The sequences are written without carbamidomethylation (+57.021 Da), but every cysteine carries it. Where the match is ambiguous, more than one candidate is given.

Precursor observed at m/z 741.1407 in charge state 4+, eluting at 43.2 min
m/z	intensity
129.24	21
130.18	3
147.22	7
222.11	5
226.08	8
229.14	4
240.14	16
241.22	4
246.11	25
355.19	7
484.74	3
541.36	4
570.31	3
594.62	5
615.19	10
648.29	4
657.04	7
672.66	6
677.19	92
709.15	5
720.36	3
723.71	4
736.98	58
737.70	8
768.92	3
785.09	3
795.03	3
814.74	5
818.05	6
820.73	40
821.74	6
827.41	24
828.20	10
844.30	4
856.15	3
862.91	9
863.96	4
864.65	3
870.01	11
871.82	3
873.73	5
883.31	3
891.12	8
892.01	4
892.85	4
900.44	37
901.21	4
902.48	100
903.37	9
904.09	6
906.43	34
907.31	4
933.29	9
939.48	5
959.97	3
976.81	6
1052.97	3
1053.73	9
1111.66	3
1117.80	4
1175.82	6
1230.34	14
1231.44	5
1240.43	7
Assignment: EKPQEGEIVAVGPGARDEQGRVNALDVK - 90%
Mods: none | Elemental formula: C125H209N39O44 | Calculated mass: 2960.5316 Da | Mass error: +0.7 ppm | Share of listed intensity explained: 44% | Backbone bonds with an ion: 9 of 27 | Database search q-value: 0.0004
Interpreted peaks:
y1: 147.22
y2-NH3: 229.14
b2-H2O: 240.14
y2: 246.11
b3: 355.19
y11^2: 615.19
parent-H2O^4: 736.98
y24^3: 827.41
y16^2: 862.91
y25^3: 870.01
y26^3: 902.48
b26^3: 906.43
y19^2: 976.81
y23^2: 1175.82
y24^2: 1240.43

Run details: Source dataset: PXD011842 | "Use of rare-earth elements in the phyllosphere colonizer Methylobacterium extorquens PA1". This one is from Methylorubrum extorquens PA1. Proteins were subjected to digestion with trypsin. Fragment spectra were generated by HCD and measured on Orbitrap Fusion. MS2 resolution: low (0.5 m/z tolerance).